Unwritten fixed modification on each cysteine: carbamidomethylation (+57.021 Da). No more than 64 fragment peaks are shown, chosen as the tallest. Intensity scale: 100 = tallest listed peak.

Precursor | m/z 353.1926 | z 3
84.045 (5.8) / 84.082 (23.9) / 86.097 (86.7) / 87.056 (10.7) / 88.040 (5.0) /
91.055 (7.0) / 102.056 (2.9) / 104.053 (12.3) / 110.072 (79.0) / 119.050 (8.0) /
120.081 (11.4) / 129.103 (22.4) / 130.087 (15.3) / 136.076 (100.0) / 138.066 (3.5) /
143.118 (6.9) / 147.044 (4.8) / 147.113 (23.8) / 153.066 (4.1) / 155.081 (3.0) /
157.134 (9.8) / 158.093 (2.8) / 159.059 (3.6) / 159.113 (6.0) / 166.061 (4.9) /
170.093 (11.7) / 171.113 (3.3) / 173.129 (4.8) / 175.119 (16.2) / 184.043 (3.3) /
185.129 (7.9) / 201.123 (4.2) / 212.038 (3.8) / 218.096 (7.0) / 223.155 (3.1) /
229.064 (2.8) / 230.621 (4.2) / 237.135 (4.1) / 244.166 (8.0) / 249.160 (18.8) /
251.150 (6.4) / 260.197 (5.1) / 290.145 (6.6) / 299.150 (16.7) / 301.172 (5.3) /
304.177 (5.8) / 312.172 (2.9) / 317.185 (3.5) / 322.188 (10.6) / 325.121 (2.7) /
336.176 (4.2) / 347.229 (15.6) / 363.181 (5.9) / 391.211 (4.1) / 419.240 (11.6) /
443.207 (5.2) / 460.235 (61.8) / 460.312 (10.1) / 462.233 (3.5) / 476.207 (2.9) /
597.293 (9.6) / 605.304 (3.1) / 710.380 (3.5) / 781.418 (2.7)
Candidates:
1. YIALHPGMR (secure, 99%)
Mods: none; Error: +2.0 ppm; Share of listed intensity explained: 62%; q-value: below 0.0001; Neutral mass: 1056.556 Da; Order taken from the database: Y1-I2, G7-M8
Labelled peaks: imm(L/I) = 86.097, imm(M) = 104.053, imm(H) = 110.072, imm(Y) = 136.076, PG internal = 155.081, IA-CO internal = 157.134, y1-NH3 = 158.093, y1 = 175.119, IA internal = 185.129, LH-CO internal = 223.155, y4^2 = 230.621, a2 = 249.160, LH internal = 251.150, y5^2 = 299.150, ALH internal = 322.188, y3 = 363.181, y7^2 = 391.211, ALHP internal = 419.240, y4-NH3 = 443.207, y4 = 460.235, y5 = 597.293, y6 = 710.380, y7 = 781.418

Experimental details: For digestion, trypsin was used. Frag. method: HCD.